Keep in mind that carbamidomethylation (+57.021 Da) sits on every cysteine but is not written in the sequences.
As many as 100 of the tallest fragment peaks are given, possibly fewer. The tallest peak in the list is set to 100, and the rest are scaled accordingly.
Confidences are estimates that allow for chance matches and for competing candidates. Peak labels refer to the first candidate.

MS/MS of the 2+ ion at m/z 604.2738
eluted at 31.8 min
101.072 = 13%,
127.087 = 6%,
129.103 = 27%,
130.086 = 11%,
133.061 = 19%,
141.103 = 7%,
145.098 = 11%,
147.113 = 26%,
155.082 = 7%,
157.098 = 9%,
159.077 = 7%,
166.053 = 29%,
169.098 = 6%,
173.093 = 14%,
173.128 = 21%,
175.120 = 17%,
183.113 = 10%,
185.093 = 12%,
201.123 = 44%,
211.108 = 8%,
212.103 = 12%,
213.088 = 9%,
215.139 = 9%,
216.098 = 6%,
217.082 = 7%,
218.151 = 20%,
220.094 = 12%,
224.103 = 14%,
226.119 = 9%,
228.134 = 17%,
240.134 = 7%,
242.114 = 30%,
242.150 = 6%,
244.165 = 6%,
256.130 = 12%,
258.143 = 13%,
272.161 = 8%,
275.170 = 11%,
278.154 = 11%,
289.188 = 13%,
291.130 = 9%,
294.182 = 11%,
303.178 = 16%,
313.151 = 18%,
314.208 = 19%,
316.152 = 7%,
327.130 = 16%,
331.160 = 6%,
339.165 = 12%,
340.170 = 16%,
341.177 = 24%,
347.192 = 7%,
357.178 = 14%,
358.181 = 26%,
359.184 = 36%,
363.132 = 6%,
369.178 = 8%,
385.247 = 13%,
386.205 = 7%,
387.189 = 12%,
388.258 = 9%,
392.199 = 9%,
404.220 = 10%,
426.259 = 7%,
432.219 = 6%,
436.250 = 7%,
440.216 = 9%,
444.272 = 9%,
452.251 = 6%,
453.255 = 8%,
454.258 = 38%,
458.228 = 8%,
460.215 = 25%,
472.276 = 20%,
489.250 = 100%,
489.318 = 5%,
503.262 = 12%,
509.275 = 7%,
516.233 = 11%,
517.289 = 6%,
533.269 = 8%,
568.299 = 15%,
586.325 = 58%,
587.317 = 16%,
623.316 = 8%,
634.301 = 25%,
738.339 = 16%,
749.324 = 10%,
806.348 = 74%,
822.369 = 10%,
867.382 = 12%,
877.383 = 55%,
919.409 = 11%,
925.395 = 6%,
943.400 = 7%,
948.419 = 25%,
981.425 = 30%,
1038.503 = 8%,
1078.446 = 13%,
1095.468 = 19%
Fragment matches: y1 +R 175.120 | y2 +Q 303.178 | y3 +E 432.219 | y4 +A 503.262 | y5 +M 634.301 | y6 +D 749.324 | y7 +G 806.348 | y8 +A 877.383 | y9 +A 948.419 | b2 +AS 159.077 | b4 +TA 331.160 | y10-H2O(2+) 516.233 | b3-H2O 242.114 | b4-H2O 313.151 | Imm-Q 101.072
Peptide call: ASTAAGDMAEQR [99%]
Mods: none
Chemical formula: C46H78N16O20S
Error: +2.6 ppm
Matched intensity: 21%
Bond coverage: 10 of 11
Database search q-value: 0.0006
From protein: DNA ligase (LIG3, A0A8V1ALB9)
Position in protein: 76-87
Species: Gallus gallus
Observed mass: 1206.533 Da
Likely interfering peptide: INNEDNSQFK, charge 2, m/z 604.78; its peaks: y1 147.113 | b2 228.134 | y2 294.182 | y4 509.275 | y5 623.316 | y6 738.339 | y7 867.382 | y8 981.425 | y9 1095.468

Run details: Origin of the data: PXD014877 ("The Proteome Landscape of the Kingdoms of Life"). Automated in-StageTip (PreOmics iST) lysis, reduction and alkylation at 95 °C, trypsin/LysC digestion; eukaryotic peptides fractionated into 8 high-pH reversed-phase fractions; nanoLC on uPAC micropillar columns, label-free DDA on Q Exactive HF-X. Sample conditions: organism: Gallus gallus; fraction: high-pH fraction 7. Proteolysis was carried out with trypsin. The technique used to fragment the peptides was HCD.